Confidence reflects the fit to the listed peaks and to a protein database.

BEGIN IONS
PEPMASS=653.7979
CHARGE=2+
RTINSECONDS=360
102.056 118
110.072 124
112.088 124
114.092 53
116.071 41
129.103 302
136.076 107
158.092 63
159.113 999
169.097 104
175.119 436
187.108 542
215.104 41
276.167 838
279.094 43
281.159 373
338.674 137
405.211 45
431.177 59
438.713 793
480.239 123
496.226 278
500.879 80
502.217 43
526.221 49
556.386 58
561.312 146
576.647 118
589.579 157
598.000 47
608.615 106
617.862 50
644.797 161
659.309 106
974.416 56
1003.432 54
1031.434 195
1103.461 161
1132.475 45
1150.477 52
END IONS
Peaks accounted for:
ion	m/z
imm E	102.056
imm R-NH3	112.088
y_1-NH3+	158.092
a_2+	159.113
b_2-H2O+	169.097
y_1+	175.119
b_2+	187.108
y_2+	276.167
y_5++	338.674
y_3+	405.211
b_4+	431.177
y_7++	438.713
y_8++	496.226
b_5+	502.217
y_4+	561.312
parent-H2O++	644.797
y_5-NH3+	659.309
y_8-NH3+	974.416
a_9+	1003.432
b_9+	1031.434
y_9-NH3+	1103.461
b_10+	1132.475
Candidates, best first:
- SVEDAEDRETR, 99%
Modifications: none | Elemental formula: C50H83N17O24 | Theoretical neutral mass: 1305.5797 Da | Precursor neutral mass: 1305.581 Da | Residues whose order the peaks leave open: S1-V2

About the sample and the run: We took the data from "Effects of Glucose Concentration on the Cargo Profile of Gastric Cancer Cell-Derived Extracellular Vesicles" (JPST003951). Source organism: Mus musculus. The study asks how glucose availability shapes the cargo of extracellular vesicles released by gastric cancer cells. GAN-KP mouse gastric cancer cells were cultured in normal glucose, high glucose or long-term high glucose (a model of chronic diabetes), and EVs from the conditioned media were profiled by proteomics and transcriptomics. The sample: strain: GAN-KP gastric cancer cells; material: extracellular vesicles from conditioned medium. Peptides were produced with trypsin as the protease. Data acquired on Q Exactive.